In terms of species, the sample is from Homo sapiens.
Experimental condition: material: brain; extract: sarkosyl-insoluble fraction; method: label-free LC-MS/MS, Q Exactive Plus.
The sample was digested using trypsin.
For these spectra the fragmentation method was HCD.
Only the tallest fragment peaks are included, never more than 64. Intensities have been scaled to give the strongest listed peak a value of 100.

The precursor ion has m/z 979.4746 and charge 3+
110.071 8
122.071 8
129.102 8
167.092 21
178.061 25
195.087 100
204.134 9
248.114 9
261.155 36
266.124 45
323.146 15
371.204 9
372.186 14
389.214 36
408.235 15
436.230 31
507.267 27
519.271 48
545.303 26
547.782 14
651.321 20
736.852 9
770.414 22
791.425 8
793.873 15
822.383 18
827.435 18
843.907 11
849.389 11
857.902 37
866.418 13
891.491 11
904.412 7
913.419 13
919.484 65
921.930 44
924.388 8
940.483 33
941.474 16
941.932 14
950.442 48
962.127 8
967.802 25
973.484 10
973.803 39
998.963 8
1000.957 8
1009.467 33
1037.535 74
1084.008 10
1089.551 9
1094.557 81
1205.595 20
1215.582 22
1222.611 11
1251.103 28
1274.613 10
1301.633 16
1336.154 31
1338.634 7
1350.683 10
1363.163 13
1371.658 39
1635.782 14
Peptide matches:
1. GHAGLAGARGAP(ox)GPDGNNGAQGPP(ox)GPQGVQGGK (70%)
Neutral mass: 2935.402 Da
Fragment ions: 110.071 H immonium; 129.102 y1-H2O+; 167.092 a2+; 195.087 b2+; 204.134 y2+; 248.114 b3-H2O+; 261.155 y3+; 266.124 b3+; 323.146 b4+; 371.204 y4-H2O+; 372.186 y4-NH3+; 389.214 y4+; 408.235 a5+; 436.230 b5+; 507.267 b6+; 519.271 y11++; 545.303 y6+; 547.782 y12++; 651.321 b15++; 736.852 b17++; 770.414 y8+; 791.425 b9+; 793.873 b18++; 822.383 b19++; 827.435 y9+; 849.389 b20-NH3++; 857.902 b20++; 891.491 a11+; 913.419 b21-NH3++; 919.484 b11+; 921.930 b21++; 940.483 y10+; 941.932 b22-NH3++; 950.442 b22++; 973.803 precursor-NH3+++; 998.963 b23++; 1000.957 y22-NH3++; 1009.467 y22++; 1037.535 y11+; 1084.008 b25++; 1089.551 b13+; 1094.557 y12+; 1205.595 y13-NH3+; 1215.582 y27++; 1222.611 y13+; 1251.103 y28++; 1274.613 b29++; 1301.633 b15+; 1336.154 y30++; 1338.634 b30++; 1350.683 y15+; 1363.163 y31-NH3++; 1371.658 y31++; 1635.782 y18+